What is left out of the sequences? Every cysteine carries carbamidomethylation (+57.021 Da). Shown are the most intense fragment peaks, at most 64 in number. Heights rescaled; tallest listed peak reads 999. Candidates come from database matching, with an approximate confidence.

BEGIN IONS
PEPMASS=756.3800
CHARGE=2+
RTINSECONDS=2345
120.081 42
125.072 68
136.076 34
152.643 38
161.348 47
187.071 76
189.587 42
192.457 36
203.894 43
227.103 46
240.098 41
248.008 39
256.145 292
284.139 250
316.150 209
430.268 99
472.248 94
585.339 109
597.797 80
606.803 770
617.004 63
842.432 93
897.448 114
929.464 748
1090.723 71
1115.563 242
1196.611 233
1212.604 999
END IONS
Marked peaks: y10 1212.60 | y10^2 606.80 | y8 929.46 | PW-28 internal 256.15 | PW internal 284.14 | y9 1115.56 | b10 1196.61 | y3 316.15 | y5 585.34 | y4 472.25 | y7 842.43 | y10-18^2 597.80 | b2 187.07 | PE internal 227.10
Best match: GEIPWSQELRPEA
Estimated confidence: 0.99
Modifications: none
Molecular formula: C67H102N18O22
Calculated mass: 1510.7416 Da
Share of listed intensity explained: 85%
Protein match: 3-phosphoinositide-dependent protein kinase 1 (PDPK1, O15530)
Position in protein: 496-508
Measured neutral mass: 1510.745 Da

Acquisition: Source species: Homo sapiens. MS/MS fragmentation: HCD.